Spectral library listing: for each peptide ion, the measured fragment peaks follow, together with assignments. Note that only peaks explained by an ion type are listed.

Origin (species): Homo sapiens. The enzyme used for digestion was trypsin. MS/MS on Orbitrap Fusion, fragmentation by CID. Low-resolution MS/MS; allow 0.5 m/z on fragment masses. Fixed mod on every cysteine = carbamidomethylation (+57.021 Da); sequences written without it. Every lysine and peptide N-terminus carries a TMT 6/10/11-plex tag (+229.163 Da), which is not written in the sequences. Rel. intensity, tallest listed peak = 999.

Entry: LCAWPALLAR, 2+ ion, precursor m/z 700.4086
1057.65; 999 y9
640.45; 768 y6
760.40; 718 b4
897.61; 413 y8
928.54; 402 b6
574.30; 387 b3
1041.71; 375 b7
826.59; 344 y7
1225.77; 323 b9
691.35; 321 precursor-18(2+)
343.26; 287 b1
1154.83; 274 b8
503.34; 260 b2
732.45; 185 a4
315.25; 147 a1
546.31; 132 a3
1058.69; 117 y9 isotope
Confidence: confident, 99%

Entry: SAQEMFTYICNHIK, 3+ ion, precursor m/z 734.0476
376.17; 999 y1
489.35; 551 y2
900.28; 496 y5
856.58; 458 b12(2+)
713.00; 446 y9(2+)
645.35; 432 b4
585.38; 323 b8-18(2+)
901.46; 292 y5 isotope
1024.49; 259 b7
834.39; 247 y11-17(2+) or y11-18(2+)
626.41; 228 y3
Confidence: confident, 99%

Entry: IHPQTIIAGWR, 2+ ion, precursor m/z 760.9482
1041.61; 999 y9
1178.72; 751 y10
480.27; 426 b2
343.16; 328 b1 or y2-18
580.80; 166 y10-18(2+) or b9(2+)
751.97; 139 precursor-18(2+)
1042.49; 133 y9 isotope
452.37; 117 a2
315.17; 103 a1
1032.76; 80 b7
1103.73; 69 b8
589.74; 68 y10(2+)
1346.88; 66 b10
602.41; 60 y5
919.65; 56 b6
816.57; 51 y7
1160.77; 48 b9
1179.74; 48 y10 isotope
Confidence: confident, 99%

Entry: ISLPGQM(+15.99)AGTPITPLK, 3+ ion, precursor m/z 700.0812
694.43; 999 precursor-18(3+)
601.59; 308 b10(2+)
449.44; 293 y6(2+)
897.62; 247 y6
586.41; 226 y3
687.45; 218 y4
1201.71; 179 b10
1202.72; 170 b10 isotope
898.67; 141 y6 isotope
756.84; 96 b13(2+)
543.35; 86 b3
522.57; 84 b8(2+)
706.61; 79 b12(2+)
592.31; 59 b10-18(2+)
376.20; 57 y1
800.51; 40 y5
972.60; 29 b7
Confidence: confident, 99%